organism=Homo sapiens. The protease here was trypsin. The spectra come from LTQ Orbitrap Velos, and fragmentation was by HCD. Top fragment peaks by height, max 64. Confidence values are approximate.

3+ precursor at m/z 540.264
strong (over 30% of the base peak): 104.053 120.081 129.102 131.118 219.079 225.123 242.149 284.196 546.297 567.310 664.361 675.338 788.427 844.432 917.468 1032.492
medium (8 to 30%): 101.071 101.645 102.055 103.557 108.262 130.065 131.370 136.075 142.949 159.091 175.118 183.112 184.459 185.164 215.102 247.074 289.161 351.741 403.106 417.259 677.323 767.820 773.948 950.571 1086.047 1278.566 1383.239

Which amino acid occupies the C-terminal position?
Arginine (R).

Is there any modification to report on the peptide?
No, there is none to report.

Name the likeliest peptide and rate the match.
LQVDMDELEEKNR - confident

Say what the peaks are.
101.071,immonium Q
102.055,immonium E
104.053,immonium M
175.118,y1
225.123,b2-NH3
242.149,b2
289.161,y2
417.259,y3
546.297,y4
675.338,y5
788.427,y6
917.468,y7
1032.492,y8
1278.566,y10

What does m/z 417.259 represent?
m/z 417.259 corresponds to y3, i.e. the last 3 residues (KNR), charge 1+.

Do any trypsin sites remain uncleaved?
Total missed: 1 (after K11).

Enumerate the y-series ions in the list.
y1, y2, y3, y4, y5, y6, y7, y8 and y10.

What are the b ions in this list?
b2.